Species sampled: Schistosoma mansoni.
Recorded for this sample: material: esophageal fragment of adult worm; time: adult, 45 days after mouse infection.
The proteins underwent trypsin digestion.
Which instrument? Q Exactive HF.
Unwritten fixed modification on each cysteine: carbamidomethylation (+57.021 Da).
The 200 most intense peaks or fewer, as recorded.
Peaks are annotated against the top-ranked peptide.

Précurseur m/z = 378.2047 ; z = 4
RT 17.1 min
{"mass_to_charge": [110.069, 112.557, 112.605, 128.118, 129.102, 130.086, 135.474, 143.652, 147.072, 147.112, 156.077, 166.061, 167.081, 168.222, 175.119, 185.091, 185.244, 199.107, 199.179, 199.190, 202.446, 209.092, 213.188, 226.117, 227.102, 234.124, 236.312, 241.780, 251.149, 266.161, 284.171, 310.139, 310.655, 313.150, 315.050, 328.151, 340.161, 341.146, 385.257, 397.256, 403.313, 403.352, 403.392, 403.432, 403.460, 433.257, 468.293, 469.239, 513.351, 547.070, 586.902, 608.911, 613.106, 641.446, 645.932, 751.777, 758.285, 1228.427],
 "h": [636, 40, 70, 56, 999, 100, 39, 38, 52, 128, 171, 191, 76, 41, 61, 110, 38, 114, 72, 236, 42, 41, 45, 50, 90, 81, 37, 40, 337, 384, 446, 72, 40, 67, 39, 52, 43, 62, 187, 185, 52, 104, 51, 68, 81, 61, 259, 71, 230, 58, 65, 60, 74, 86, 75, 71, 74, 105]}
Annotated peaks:
  147.112 y1
  284.171 y2
  397.256 y3
  468.293 y4
  129.102 y1-H2O
  130.086 y1-NH3
  266.161 y2-H2O
  226.117 b2-NH3
  340.161 b3-H2O
  341.146 b3-NH3
  469.239 b4-NH3
  310.139 internal-PET-H2O
  328.151 internal-PET
  110.069 immonium H
Candidate: KNDKPETQTAIHK (prob. 0.90)
Modifications: none
Theoretical neutral mass: 1508.7947 Da
Error: -3.3 ppm
Matched intensity: 48%
Bonds covered: 4 of 12
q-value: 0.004
Protein: Snf7-related (G4VK88)
Taxon: Schistosoma mansoni
Stretches of unproven order: K1-T9